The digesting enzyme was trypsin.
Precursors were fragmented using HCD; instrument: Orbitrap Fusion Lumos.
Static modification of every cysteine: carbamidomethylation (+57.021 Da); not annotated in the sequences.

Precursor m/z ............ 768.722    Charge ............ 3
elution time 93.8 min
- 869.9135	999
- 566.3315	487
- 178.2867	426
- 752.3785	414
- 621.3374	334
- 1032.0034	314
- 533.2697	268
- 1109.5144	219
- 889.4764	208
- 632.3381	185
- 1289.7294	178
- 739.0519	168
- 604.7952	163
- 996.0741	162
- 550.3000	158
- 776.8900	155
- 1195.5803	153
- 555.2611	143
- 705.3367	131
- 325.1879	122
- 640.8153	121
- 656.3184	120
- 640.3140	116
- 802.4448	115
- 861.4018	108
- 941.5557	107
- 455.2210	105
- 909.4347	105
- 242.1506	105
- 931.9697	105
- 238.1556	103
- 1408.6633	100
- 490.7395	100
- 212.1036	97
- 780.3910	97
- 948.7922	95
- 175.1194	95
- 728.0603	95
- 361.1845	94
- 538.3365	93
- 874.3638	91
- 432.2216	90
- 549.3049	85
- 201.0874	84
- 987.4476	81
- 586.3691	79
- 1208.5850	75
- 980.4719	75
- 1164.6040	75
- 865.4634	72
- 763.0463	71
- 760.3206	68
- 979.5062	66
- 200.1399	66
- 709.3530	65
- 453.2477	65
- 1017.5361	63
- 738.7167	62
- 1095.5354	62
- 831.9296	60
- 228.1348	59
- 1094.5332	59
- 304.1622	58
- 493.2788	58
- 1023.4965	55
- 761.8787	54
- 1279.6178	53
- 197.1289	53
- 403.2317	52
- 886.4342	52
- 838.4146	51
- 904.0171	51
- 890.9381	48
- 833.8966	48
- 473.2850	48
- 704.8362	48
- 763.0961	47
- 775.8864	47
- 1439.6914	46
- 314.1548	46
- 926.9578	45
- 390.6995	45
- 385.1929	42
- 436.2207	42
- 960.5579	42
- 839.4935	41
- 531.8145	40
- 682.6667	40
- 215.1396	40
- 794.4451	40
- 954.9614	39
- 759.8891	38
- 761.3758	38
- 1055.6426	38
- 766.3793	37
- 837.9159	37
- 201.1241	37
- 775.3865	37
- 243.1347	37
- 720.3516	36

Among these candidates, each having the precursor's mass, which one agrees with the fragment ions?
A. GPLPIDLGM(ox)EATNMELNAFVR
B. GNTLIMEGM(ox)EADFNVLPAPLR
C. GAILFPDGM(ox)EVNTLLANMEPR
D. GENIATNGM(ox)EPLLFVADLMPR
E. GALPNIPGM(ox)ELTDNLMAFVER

The peptide is GALPNIPGM(ox)ELTDNLMAFVER (E). Matches (b and y ions) = 2 for A, 2 for B, 3 for C, 1 for D and 16 for E.

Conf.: very high
Fragment ions:
869.9135: y15++
566.3315: b6
752.3785: y6
621.3374: y5
1032.0034: y18++
533.2697: y4-NH3
550.3000: y4
1195.5803: y10
325.1879: internal LPN
861.4018: y15-NH3++
242.1506: b3
175.1194: y1
538.3365: a6
549.3049: b6-NH3
865.4634: y7
763.0463: parent-NH3+++
979.5062: y8
453.2477: b5
1095.5354: y9 isotope
1094.5332: y9
304.1622: y2
1023.4965: y18-NH3++
403.2317: y3
838.4146: y15-CH4SO++ isotope
1439.6914: b14
436.2207: b5-NH3
837.9159: y15-CH4SO++